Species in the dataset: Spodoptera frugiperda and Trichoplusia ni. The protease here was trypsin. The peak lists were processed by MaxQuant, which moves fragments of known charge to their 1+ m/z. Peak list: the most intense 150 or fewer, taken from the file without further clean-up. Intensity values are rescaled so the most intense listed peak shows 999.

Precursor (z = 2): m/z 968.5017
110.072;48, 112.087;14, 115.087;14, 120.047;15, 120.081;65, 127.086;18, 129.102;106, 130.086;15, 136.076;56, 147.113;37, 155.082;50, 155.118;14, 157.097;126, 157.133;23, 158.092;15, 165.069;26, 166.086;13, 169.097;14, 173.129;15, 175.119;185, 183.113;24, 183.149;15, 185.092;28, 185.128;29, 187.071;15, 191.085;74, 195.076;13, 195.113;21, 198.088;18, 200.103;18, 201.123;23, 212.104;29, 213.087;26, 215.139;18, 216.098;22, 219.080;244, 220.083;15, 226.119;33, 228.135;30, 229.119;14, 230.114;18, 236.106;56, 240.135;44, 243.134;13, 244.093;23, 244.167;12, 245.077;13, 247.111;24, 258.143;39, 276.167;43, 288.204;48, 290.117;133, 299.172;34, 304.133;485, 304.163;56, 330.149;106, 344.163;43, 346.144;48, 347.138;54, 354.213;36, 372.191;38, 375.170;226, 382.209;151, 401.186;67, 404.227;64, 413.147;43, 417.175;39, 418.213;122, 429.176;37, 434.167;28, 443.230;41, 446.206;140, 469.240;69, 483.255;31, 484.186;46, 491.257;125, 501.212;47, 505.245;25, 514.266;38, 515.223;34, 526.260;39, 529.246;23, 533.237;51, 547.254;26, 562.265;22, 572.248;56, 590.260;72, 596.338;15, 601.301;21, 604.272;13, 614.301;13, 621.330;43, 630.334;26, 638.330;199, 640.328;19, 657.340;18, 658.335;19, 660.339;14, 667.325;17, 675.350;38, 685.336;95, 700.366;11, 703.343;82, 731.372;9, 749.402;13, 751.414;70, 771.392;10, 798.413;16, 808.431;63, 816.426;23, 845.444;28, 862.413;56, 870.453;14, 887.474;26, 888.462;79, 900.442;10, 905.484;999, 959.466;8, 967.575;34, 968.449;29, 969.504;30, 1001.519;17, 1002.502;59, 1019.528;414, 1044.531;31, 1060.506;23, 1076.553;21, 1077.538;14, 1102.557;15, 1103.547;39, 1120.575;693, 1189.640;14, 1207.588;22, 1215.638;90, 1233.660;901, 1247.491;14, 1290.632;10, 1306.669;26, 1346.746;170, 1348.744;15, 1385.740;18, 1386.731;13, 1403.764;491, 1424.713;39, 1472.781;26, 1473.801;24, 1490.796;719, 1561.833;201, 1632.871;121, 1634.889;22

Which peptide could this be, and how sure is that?
GVM[Oxidation]AASGILTNPGLFSGATR - 99%

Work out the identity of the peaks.
112.087: imm(R-NH3), 120.081: imm(F), 127.086: int. PG-CO, 129.102: a2, 155.082: int. PG, 157.097: b2, 158.092: y1-NH3, 175.119: y1, 191.085: int. M[Oxidation]A-CO, 198.088: int. TN-H2O, 212.104: int. NP, 215.139: int. LT, 216.098: int. TN, 219.080: int. M[Oxidation]A, 220.083: int. M[Oxidation]A 13C, 230.114: int. AAS, 240.135: b3-CH4SO, 247.111: int. VM[Oxidation], 258.143: int. SGI, 276.167: y2, 290.117: int. M[Oxidation]AA, 304.133: b3, 375.170: b4, 382.209: b5-CH4SO, 404.227: y4, 418.213: a5, 446.206: b5, 469.240: b6-CH4SO, 491.257: y5, 505.245: a6, 526.260: b7-CH4SO, 533.237: b6, 562.265: a7, 572.248: b7-H2O, 590.260: b7, 638.330: y6, 675.350: a8, 685.336: b8-H2O, 703.343: b8, 751.414: y7, 798.413: b9-H2O, 808.431: y8, 816.426: b9, 887.474: y9-H2O, 888.462: y9-NH3, 905.484: y9, 1001.519: y10-H2O, 1002.502: y10-NH3, 1019.528: y10, 1102.557: y11-H2O, 1103.547: y11-NH3, 1120.575: y11, 1215.638: y12-H2O, 1233.660: y12, 1346.746: y13, 1403.764: y14, 1472.781: y15-H2O, 1490.796: y15, 1561.833: y16, 1632.871: y17

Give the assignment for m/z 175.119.
m/z 175.119, ion y1, the last residue (R), charge 1+.

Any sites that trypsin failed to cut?
None were missed.

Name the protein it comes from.
tRNA-dihydrouridine(20a/20b) synthase [NAD(P)+] (LOC118282216, A0A9R0DLG5, Spodoptera frugiperda), residues 229 to 248.

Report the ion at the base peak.
Identity of m/z 905.484: y9 - the last 9 residues (PGLFSGATR), charge 1+.